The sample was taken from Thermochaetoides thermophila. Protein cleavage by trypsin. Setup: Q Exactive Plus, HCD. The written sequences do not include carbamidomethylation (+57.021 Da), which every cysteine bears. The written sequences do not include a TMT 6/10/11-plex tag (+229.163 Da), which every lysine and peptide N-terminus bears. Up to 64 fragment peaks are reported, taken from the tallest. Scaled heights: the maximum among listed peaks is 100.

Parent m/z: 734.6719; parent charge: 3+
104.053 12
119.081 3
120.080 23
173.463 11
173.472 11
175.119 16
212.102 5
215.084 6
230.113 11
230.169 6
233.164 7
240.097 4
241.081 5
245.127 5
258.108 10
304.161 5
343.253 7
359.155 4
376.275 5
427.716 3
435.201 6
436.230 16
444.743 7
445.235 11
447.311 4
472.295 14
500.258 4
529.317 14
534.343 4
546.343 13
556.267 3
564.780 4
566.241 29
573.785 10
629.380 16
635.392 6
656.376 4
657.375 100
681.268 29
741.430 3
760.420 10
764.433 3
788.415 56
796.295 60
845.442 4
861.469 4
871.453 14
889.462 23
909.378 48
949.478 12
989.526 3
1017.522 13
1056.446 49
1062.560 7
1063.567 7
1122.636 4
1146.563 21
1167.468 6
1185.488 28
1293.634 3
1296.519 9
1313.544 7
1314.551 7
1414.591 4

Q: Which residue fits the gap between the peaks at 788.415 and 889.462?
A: Gap: 101.047 | Match: threonine (T) | Residue mass: 101.048

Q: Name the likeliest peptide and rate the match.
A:
#1 LEGQMTQEFIDDMMER 0.99

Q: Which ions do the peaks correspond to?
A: M immonium (104.053) | F immonium (120.080) | y1 (175.119) | int(TQ-H2O) (212.102) | int(TQ) (230.113) | intact tag (230.169) | int(QE-H2O) (240.097) | int(QE) (258.108) | y2 (304.161) | b1 (343.253) | int(TQE) (359.155) | y3 (435.201) | b2 (472.295) | b3 (529.317) | y4 (566.241) | a4 (629.380) | b4 (657.375) | y5 (681.268) | a5 (760.420) | b5 (788.415) | y6 (796.295) | a6 (861.469) | b6-H2O (871.453) | b6 (889.462) | y7 (909.378) | a7 (989.526) | b7 (1017.522) | y8 (1056.446) | b8 (1146.563) | y9-H2O (1167.468) | y9 (1185.488) | b9 (1293.634) | y10-NH3 (1296.519) | y10 (1313.544) | y10 iso1 (1314.551) | y11 (1414.591)

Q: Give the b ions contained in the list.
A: b1, b2, b3, b4, b5, b6, b7, b8 and b9.

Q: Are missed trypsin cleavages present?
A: Missed cleavages: none.